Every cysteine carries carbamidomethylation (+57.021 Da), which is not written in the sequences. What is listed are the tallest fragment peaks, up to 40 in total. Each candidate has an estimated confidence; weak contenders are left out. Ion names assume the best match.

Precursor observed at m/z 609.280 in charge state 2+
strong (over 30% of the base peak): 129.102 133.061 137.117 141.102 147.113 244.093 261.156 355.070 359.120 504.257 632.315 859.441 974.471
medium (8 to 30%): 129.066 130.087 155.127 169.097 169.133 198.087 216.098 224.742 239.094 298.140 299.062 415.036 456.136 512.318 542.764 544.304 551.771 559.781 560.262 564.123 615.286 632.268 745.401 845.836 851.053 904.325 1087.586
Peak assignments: y8 974.471, y2 261.156, y1-18 129.102, y4 504.257, b2 244.093, y5 632.315, y1 147.113, y7 859.441, b3 359.120, y6 745.401, b4-17 456.136, y9-18^2 542.764, y5-17 615.286, a2 216.098, y1-17 130.087, y9^2 551.771
Putative peptide: N(deam)QDNLQGWNK
Assignment confidence: 0.55
Also possible: NQ(deam)DNLQGWNK, 0.45
Protein: UMP-CMP kinase (CMPK1, P30085)
Species: Homo sapiens
Neutral mass: 1216.545 Da

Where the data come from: The biological material was derived from Homo sapiens. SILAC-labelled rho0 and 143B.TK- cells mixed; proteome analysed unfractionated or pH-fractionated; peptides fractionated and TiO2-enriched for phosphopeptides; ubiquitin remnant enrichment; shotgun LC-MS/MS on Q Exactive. The peptides come from proteins digested with trypsin. Fragmentation mode: HCD.